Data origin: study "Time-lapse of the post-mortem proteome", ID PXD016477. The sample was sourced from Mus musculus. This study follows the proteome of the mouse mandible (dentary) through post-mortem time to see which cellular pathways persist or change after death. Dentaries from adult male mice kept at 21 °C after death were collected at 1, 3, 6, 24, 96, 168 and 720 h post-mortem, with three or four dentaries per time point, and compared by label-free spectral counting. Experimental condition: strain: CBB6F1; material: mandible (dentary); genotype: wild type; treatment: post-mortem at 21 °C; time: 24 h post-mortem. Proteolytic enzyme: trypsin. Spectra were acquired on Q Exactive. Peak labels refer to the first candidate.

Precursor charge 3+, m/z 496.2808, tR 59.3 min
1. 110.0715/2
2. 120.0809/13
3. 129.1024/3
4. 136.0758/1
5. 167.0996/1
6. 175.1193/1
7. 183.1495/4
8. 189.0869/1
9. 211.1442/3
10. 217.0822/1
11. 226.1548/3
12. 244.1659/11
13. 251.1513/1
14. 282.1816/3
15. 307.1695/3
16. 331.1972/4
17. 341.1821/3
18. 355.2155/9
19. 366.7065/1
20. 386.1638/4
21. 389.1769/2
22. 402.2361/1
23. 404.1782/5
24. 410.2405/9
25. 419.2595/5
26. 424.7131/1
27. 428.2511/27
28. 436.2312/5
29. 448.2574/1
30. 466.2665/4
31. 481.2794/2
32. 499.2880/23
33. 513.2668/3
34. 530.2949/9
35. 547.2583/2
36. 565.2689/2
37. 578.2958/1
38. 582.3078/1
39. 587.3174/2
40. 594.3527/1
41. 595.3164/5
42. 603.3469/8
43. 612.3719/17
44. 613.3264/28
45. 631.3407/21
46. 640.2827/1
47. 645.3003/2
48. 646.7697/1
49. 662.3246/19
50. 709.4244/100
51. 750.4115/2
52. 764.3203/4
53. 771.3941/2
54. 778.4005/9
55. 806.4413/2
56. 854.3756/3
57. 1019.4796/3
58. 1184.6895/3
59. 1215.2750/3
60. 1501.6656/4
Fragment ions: immonium F at 120.0809, y1-H2O at 129.1024, b2-NH3 at 211.1442, y2-H2O at 226.1548, y2 at 244.1659, int PLA at 282.1816, b6-H2O^2+ at 307.1695, y3 at 331.1972, y7^2+ at 355.2155, b4 at 402.2361, int SSQT at 404.1782, y4-H2O at 410.2405, y4 at 428.2511, int PLAPS at 466.2665, y5-H2O at 481.2794, y5 at 499.2880, b5-NH3 at 513.2668, b5 at 530.2949, a6 at 603.3469, y6 at 612.3719, b6-H2O at 613.3264, b6 at 631.3407, y7 at 709.4244
Ranked matches:
  KVSSQTFPLAPSPK (secure)
Formula: C68H111N17O20
Explained intensity: 74%
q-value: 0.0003
Observed mass: 1485.821 Da
Peptide ends: one end was not made by the enzyme
Order taken from the database: K1-S4, P13-K14